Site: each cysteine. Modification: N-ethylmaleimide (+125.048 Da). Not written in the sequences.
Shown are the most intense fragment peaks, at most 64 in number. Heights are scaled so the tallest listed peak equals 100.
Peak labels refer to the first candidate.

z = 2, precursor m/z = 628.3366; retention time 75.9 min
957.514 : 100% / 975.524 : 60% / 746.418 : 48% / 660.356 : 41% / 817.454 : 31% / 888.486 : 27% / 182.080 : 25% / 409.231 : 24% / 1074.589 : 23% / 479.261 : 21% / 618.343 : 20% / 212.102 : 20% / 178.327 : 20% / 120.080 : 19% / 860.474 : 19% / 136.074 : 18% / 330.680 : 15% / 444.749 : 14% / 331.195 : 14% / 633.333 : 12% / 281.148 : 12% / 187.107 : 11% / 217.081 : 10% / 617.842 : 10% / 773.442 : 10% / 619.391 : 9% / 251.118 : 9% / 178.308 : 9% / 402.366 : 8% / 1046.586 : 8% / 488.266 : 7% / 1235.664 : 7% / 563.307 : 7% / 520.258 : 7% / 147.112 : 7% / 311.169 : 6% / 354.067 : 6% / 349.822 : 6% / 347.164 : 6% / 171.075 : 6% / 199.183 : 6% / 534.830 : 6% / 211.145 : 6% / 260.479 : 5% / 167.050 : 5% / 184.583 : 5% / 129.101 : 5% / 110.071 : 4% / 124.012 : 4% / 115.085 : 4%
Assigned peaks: 182.080 is y1; 281.148 is y2; 633.333 is b5; 746.418 is b6; 817.454 is b7; 409.231 is b7^2; 888.486 is b8; 444.749 is b8^2; 975.524 is b9; 488.266 is b9^2; 1074.589 is b10; 957.514 is b9-H2O; 479.261 is b9-H2O^2; 187.107 is int SV; 120.080 is immonium F; 136.074 is immonium Y
Sequences that fit:
1. TRFDLLAASVY [secure]
Modified residues: none
Elemental formula: C58H90N14O17
Theoretical neutral mass: 1254.6608 Da
Share of listed intensity explained: 58%
Cleavages seen: 6 of 10
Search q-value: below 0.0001

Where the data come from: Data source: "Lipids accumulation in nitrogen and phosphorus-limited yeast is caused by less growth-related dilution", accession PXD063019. Species listed for the study: Yarrowia lipolytica and Rhodotorula toruloides. Conditions of this sample: strain: IFO0880; material: cells; method: label-free data-dependent acquisition, Orbitrap Fusion Lumos. The digest was prepared with trypsin. Fragmentation type: HCD.